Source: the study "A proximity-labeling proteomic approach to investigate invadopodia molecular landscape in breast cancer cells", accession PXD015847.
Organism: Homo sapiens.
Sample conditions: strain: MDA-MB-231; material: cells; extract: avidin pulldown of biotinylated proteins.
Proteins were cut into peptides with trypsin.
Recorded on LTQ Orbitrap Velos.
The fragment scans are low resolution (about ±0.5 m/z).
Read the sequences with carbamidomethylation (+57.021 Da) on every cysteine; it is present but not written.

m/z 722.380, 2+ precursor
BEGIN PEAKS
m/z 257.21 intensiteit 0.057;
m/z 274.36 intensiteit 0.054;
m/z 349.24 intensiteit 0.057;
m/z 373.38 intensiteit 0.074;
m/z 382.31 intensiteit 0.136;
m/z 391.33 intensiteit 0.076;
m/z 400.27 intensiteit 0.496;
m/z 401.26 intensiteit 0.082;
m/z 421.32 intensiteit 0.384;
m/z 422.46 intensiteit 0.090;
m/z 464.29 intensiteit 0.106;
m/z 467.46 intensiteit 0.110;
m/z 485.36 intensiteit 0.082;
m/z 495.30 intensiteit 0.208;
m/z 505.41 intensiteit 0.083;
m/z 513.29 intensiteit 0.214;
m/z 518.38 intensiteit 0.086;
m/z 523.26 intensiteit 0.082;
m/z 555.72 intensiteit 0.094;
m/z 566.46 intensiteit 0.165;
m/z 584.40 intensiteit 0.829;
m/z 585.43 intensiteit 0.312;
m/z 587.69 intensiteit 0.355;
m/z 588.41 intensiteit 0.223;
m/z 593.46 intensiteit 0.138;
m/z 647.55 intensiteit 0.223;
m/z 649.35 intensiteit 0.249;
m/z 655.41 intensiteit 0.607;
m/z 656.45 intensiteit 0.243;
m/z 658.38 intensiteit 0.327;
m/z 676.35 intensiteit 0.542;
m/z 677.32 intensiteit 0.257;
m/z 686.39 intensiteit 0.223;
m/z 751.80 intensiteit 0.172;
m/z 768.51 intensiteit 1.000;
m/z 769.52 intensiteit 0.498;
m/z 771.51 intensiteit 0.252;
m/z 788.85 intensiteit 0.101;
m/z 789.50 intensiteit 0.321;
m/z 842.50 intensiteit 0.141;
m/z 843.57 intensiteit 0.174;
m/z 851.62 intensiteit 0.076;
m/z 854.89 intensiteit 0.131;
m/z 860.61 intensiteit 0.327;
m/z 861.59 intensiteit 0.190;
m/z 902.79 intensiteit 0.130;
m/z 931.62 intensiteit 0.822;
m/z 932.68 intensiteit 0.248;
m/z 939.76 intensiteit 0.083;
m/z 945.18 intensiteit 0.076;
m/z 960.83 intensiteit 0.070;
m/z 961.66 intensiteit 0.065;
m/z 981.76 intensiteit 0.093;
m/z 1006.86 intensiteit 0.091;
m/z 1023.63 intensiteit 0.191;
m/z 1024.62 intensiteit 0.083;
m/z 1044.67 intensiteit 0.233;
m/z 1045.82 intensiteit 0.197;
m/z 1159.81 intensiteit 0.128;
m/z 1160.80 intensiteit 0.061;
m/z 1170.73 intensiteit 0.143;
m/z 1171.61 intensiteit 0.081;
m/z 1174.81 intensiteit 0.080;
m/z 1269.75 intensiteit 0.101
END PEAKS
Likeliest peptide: [+42.0106]-ELDLYLAYFVR - 0.85 / something else - 0.15
PTMs: acetylation on the N-terminus | Bonds covered: 9 of 10 | Neutral mass: 1442.745 Da | Residues the ladder does not order: E1-L2
Ion assignments: 768.51 -> y6, 584.40 -> y4, 931.62 -> y7, 655.41 -> y5, 676.35 -> b5, 769.52 -> y6 isotope, 400.27 -> b3, 421.32 -> y3, 658.38 -> b5-H2O, 860.61 -> b7, 789.50 -> b6, 585.43 -> y4 isotope, 677.32 -> b5 isotope, 771.51 -> b6-H2O, 932.68 -> y7 isotope, 656.45 -> y5 isotope, 1044.67 -> y8, 513.29 -> b4, 495.30 -> b4-H2O, 1045.82 -> y8 isotope, 1023.63 -> b8, 861.59 -> b7 isotope, 566.46 -> y4-H2O, 1170.73 -> b9, 842.50 -> b7-H2O, 382.31 -> b3-H2O, 1159.81 -> y9, 1269.75 -> b10, 422.46 -> y3 isotope, 1024.62 -> b8 isotope, 485.36 -> a4, 401.26 -> b3 isotope, 1171.61 -> b9 isotope, 1160.80 -> y9 isotope, 274.36 -> y2